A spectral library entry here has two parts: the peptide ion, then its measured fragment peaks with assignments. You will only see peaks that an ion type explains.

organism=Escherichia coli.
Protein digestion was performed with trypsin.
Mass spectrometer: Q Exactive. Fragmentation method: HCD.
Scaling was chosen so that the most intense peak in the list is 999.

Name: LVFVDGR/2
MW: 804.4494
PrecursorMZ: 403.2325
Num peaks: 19
72.081 409 imm. V
86.097 999 imm. L/I
112.087 37 imm. R-NH3
120.081 294 imm. F
158.092 69 y1-NH3
175.119 83 y1
185.164 606 a2
213.159 127 b2
215.114 30 y2-NH3
219.149 125 internal VF-CO
232.140 583 y2
247.144 49 internal VF
330.140 45 y3-NH3
347.167 113 y3
362.172 18 internal FVD
446.234 105 y4
576.276 17 y5-NH3
593.303 332 y5
692.376 37 y6
Reliability: 99%

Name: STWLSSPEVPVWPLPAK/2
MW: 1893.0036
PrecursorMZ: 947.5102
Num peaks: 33
147.113 70 y1
159.092 999 imm. W
169.133 45 internal VP-CO
183.149 47 internal PL-CO
185.092 64 internal SP
197.128 73 internal VP
199.107 57 internal PE-CO
201.123 41 y2-NH3
211.144 54 internal PL
218.150 40 y2
227.102 156 internal PE
272.176 109 internal WL-CO
288.134 48 internal TW
296.124 45 internal SPE-H2O
300.171 54 internal WL
314.134 89 internal SPE
315.202 449 y3
326.171 176 internal PEV
357.155 341 b3-H2O
375.166 144 b3
383.207 121 internal PVW
397.221 48 internal WPL
413.204 44 internal SPEV
480.261 53 internal PVWP
525.339 300 y5
593.346 67 internal PVWPL
708.371 44 internal PEVPVW
711.420 112 y6
907.540 193 y8
1232.705 110 y11
1233.707 115 y11 M+1
1406.768 49 y13
1407.770 63 y13 M+1
Reliability: 99%